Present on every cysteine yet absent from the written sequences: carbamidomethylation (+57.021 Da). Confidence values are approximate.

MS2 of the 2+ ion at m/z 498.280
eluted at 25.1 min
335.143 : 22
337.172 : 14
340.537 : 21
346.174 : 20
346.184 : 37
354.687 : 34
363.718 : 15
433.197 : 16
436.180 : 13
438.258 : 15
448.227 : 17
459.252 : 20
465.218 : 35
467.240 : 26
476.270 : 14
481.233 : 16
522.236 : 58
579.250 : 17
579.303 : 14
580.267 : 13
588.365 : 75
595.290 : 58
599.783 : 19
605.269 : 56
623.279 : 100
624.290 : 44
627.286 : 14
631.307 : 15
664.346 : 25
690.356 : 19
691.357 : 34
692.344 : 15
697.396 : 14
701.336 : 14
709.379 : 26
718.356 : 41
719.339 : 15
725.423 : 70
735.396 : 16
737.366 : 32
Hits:
- GNVHGGTILK, high
Modified residues: none | Elemental formula: C43H74N14O13 | Theoretical neutral mass: 994.5560 Da | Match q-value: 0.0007 | Neutral mass: 994.545 Da
Assigned peaks:
335.143 : 22 (unassigned)
337.172 : 14 (unassigned)
340.537 : 21 (unassigned)
346.174 : 20 (unassigned)
346.184 : 37 (unassigned)
354.687 : 34 (unassigned)
363.718 : 15 (unassigned)
433.197 : 16 (unassigned)
436.180 : 13 (unassigned)
438.258 : 15 (unassigned)
448.227 : 17 (unassigned)
459.252 : 20 (unassigned)
465.218 : 35 (b5)
467.240 : 26 (unassigned)
476.270 : 14 (unassigned)
481.233 : 16 (unassigned)
522.236 : 58 (b6)
579.250 : 17 (unassigned)
579.303 : 14 (unassigned)
580.267 : 13 (unassigned)
588.365 : 75 (y6)
595.290 : 58 (a7)
599.783 : 19 (unassigned)
605.269 : 56 (b7-H2O)
623.279 : 100 (b7)
624.290 : 44 (unassigned)
627.286 : 14 (unassigned)
631.307 : 15 (unassigned)
664.346 : 25 (unassigned)
690.356 : 19 (unassigned)
691.357 : 34 (unassigned)
692.344 : 15 (unassigned)
697.396 : 14 (unassigned)
701.336 : 14 (unassigned)
709.379 : 26 (unassigned)
718.356 : 41 (b8-H2O)
719.339 : 15 (b8-NH3)
725.423 : 70 (y7)
735.396 : 16 (unassigned)
737.366 : 32 (unassigned)

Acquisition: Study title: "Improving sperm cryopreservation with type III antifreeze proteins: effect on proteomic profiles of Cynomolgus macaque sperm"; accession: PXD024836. Conditions of this sample: organism: Macaca fascicularis; material: sperm. Proteolysis was carried out with trypsin. Instrument used: timsTOF Pro.